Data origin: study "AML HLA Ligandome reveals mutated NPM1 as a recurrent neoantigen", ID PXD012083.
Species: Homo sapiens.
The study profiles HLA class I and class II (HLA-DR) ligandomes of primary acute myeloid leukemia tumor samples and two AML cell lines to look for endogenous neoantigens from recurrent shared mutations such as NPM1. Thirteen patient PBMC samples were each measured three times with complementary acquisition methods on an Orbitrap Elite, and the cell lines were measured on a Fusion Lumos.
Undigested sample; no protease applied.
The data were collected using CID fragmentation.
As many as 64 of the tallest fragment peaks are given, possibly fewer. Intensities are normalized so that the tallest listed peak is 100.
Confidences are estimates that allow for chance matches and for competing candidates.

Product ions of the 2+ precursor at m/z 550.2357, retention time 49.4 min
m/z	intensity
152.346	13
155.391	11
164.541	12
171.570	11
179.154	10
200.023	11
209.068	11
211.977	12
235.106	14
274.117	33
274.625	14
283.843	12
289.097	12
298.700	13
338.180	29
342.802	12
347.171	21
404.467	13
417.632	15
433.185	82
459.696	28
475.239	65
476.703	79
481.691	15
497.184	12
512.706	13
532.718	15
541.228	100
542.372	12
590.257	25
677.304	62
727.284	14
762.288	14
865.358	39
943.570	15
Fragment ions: 338.18 y2, 475.24 y3, 590.26 y4, 677.30 y5, 865.36 y7, 433.19 y7(2+), 476.70 y8(2+), 235.11 b2, 762.29 b7, 459.70 b8(2+), 274.12 b3-18, 541.23 precursor-18(2+)
Potential peptides:
1) FSGMSDHRY, 99%
Chemical formula: C47H66N14O15S | Calculated mass: 1098.4553 Da | Precursor error: +1.4 ppm | Bond coverage: 7 of 8 | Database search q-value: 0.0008 | Order not fixed by the main ion series: G3-M4